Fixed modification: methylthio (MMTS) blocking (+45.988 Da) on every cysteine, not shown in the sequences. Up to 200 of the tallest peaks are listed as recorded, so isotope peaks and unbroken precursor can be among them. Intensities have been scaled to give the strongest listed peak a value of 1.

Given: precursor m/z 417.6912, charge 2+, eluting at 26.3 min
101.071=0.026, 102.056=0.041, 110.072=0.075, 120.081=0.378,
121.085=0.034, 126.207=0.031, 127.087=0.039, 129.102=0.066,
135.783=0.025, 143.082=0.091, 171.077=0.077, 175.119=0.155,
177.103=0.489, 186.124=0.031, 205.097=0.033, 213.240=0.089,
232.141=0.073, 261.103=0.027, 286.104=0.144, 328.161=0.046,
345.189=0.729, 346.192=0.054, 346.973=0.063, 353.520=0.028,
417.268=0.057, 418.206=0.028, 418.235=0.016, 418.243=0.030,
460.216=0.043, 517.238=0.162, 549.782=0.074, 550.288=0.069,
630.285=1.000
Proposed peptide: GFP[Oxidation]GDP[Oxidation]GR
Conf.: 90%
Formula: C35H51N11O13 | Precursor error: +1.3 ppm | Protein match: Collagen alpha-2(IV) chain (Col4a2, P08122) | Location: 715-722 | Protein's organism: Mus musculus | Order not fixed by the main ion series: G1-F2
Ions assigned: imm. F = 120.081, imm. F isotope = 121.085, internal P[Oxidation]G-CO = 143.082, internal P[Oxidation]G = 171.077, y(1) = 175.119, a(2) = 177.103, b(2) = 205.097, y(2) = 232.141, internal P[Oxidation]GD = 286.104, y(3)-NH3 = 328.161, y(3) = 345.189, y(3) isotope = 346.192, y(4) = 460.216, y(5) = 517.238, y(6) = 630.285

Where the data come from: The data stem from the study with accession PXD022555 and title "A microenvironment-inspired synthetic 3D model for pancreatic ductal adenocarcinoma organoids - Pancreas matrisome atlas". Sample species: Mus musculus. Sample details: strain: C57BL/6; material: pancreas; health: normal; extract: extracellular matrix proteins. Cleaved with trypsin. MS instrument: Q Exactive HF-X.